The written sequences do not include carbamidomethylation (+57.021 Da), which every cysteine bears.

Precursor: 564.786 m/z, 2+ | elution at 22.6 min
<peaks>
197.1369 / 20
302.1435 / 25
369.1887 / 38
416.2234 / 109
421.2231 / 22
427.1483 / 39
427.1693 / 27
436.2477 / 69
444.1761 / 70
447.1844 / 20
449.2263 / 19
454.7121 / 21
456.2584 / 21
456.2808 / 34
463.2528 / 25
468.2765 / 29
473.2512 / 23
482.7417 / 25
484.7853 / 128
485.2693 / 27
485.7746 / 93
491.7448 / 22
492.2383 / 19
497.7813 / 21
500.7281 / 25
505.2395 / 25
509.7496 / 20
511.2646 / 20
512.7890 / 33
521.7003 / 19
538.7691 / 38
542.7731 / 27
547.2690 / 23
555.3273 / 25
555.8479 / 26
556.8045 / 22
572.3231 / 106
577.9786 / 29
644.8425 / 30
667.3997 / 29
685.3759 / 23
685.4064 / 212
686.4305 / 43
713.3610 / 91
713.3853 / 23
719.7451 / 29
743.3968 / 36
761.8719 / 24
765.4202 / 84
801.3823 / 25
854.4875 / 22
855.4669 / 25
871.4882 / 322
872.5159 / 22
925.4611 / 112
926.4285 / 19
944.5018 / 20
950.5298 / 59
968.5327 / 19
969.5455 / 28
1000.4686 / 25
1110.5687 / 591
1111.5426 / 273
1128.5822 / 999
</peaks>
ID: CPWLRPDGK
Estimated confidence: 0.99
Mods: only the fixed ones
Molecular formula: C50H77N15O13S
Theoretical neutral mass: 1127.5546 Da
Bonds covered: 7 of 8
Neutral mass: 1127.557 Da
Peak assignments: y3-NH3 = 302.1435, y4 = 416.2234, y7++ = 436.2477, b3 = 444.1761, b7-NH3++ = 454.7121, b8++ = 491.7448, y5 = 572.3231, y6-H2O = 667.3997, y6 = 685.4064, b5 = 713.3610, y7 = 871.4882, b7 = 925.4611, y8-H2O = 950.5298, y8 = 968.5327, p = 1128.5822

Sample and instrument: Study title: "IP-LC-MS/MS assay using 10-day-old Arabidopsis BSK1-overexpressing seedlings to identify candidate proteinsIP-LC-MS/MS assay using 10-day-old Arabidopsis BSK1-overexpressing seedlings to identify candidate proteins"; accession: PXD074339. The sample analysed here came from Arabidopsis thaliana. Recorded for this sample: material: seedlings; time: 10 days; extract: anti-GFP immunoprecipitation. The protease used was trypsin. Recorded with CID fragmentation (instrument: timsTOF Pro).